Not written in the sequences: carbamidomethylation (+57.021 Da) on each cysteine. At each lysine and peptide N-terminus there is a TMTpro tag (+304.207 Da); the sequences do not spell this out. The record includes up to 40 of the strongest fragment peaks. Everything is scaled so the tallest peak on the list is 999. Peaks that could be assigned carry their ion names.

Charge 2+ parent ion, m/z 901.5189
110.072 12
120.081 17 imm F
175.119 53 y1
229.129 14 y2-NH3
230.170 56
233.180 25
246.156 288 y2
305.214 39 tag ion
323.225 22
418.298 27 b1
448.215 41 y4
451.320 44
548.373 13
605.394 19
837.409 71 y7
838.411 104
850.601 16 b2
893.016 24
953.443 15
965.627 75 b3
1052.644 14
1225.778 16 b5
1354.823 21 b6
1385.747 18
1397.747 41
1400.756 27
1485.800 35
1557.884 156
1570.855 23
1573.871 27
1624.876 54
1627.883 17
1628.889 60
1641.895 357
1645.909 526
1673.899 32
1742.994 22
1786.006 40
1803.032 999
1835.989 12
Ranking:
* LKDFLESDAR	0.99
Modified residues: only the fixed ones
Calculated monoisotopic mass: 1801.0231 Da
Matched intensity: 20%
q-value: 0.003
Species: Python bivittatus
Neutral mass: 1801.023 Da
Specificity: one end was not made by the enzyme

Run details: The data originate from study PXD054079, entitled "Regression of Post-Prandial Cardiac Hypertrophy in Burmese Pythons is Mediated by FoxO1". Source organism: Python bivittatus. Digestion was done with trypsin. Data acquired on Q Exactive HF-X. Peaks come from MaxQuant's processed lists, in which most multiply charged fragments are given as 1+.